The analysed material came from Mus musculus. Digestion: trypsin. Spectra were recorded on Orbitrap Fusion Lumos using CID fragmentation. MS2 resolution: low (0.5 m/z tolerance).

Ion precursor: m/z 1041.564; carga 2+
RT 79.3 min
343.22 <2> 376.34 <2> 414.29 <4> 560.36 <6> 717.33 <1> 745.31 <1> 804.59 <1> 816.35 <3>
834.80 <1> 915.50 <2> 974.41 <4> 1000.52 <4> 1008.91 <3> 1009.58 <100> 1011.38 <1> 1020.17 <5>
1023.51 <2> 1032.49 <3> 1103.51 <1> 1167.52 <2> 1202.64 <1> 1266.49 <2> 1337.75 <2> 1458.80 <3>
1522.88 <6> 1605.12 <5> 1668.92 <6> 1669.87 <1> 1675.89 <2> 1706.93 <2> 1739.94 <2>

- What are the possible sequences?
    (tmt)-IAPSFAVESM(ox)EDALK(tmt) [0.99]

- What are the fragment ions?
  560.36 y3 | 1522.88 b12 | 1668.92 y13 | 414.29 b2 | 1032.49 precursor-H2O^2+ | 816.35 b6 | 1739.94 y14 | 376.34 y1 | 915.50 b7 | 343.22 b1 | 1706.93 b14 | 804.59 y5 | 1669.87 y13 13C

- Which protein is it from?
  Carbamoyl-phosphate synthase [ammonia], mitochondrial (Cps1, Q8C196), residues 561 to 575.

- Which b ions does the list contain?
  b1, b2, b6, b7, b12 and b14.

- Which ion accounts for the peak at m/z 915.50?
  Peak m/z 915.50 -> b7: the first 7 residues (IAPSFAV), charge 1+.

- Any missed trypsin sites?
  No site was missed.